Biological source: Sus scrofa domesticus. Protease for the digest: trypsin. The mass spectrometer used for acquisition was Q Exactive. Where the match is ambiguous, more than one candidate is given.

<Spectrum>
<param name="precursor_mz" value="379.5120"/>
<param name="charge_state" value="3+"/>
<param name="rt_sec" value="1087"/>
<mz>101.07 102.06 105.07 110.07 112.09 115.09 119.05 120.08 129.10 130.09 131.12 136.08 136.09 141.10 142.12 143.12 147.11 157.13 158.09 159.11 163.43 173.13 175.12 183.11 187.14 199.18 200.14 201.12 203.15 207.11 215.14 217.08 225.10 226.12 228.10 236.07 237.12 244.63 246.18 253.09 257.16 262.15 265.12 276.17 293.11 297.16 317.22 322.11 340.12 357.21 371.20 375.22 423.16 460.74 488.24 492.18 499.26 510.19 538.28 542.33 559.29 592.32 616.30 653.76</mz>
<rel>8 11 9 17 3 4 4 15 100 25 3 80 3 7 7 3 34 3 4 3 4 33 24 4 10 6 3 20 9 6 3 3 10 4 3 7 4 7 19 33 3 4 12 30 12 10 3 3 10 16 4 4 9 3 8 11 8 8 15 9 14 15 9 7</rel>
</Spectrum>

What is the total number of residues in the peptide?
Residue count: 10.

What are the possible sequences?
#1 DHSTSAYEVK (confidence 99%)

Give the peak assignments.
129.10 [y(1)-H2O], 136.08 [immonium Y], 147.11 [y(1)], 253.09 [b(2)], 130.09 [y(1)-NH3], 246.18 [y(2)], 110.07 [immonium H], 357.21 [y(3)-H2O], 538.28 [y(4)], 102.06 [immonium E], 340.12 [b(3)], 225.10 [a(2)], 423.16 [b(4)-H2O], 510.19 [b(5)-H2O], 375.22 [y(3)], 322.11 [b(3)-H2O]

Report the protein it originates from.
Peptidase S1 domain-containing protein (PRSS8, A0A8D0TX74), residues 92 to 101; number of other genes with the same peptide: 4.

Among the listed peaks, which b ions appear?
b2 and b3.

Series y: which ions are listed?
y1, y2, y3 and y4.